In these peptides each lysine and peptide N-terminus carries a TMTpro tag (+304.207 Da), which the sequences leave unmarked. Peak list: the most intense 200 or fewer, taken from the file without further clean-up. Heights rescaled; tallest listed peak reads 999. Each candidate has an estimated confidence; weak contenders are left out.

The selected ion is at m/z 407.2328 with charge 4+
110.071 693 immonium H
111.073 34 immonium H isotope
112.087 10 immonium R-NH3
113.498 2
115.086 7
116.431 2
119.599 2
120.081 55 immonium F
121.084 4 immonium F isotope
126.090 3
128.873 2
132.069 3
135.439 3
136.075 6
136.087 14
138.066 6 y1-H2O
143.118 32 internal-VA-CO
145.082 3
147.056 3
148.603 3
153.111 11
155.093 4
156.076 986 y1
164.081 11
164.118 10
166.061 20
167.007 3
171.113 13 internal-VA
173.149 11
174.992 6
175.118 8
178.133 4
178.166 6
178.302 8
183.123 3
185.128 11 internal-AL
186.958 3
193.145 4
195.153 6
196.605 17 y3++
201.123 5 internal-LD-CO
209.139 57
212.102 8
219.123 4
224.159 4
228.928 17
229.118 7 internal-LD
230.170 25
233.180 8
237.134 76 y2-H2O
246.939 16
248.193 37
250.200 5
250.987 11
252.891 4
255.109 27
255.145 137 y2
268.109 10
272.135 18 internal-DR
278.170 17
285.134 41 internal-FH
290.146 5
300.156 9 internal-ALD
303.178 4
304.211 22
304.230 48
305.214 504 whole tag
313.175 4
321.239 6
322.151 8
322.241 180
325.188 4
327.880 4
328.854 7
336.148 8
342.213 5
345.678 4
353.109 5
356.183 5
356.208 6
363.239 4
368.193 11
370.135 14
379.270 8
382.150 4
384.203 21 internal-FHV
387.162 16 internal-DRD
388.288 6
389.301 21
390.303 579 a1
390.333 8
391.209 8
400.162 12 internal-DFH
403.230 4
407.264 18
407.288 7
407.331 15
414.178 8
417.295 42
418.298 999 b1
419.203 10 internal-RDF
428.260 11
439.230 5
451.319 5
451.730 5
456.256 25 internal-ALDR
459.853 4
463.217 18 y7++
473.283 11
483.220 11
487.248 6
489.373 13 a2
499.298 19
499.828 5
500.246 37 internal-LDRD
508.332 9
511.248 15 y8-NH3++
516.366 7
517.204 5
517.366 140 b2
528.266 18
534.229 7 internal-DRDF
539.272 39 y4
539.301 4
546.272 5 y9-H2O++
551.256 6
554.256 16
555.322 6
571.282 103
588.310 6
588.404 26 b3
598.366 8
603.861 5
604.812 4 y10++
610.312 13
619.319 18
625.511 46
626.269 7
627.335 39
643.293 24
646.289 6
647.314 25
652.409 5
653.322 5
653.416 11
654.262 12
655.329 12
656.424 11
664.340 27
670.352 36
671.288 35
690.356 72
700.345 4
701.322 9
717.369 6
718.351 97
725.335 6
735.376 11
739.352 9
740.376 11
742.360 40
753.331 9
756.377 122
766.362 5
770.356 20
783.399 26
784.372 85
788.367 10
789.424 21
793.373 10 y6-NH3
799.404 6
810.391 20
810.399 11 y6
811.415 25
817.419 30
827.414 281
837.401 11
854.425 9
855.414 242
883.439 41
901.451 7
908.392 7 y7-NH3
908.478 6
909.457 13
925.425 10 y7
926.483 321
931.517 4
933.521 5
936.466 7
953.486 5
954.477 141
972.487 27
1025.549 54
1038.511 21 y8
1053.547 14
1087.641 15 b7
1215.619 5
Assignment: IVALDRDFHVH
Confidence: very strong
PTMs: only the fixed ones
Elemental formula: C68[13C]7H117N19[15N]2O19
Theoretical neutral mass: 1624.9010 Da
Error: +0.7 ppm
Bonds covered: 9 of 10
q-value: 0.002
Protein match: Lipoma-preferred partner homolog (Lpp, Q8BFW7)
Species: Mus musculus

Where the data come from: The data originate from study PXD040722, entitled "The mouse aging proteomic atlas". Origin (species): Mus musculus. Conditions of this sample: strain: C57BL/6J; genotype: wild type; mixed in run: ages 6, 15, 24 and 30 months. Proteins were cut into peptides with trypsin. Data were collected on Orbitrap Fusion Lumos.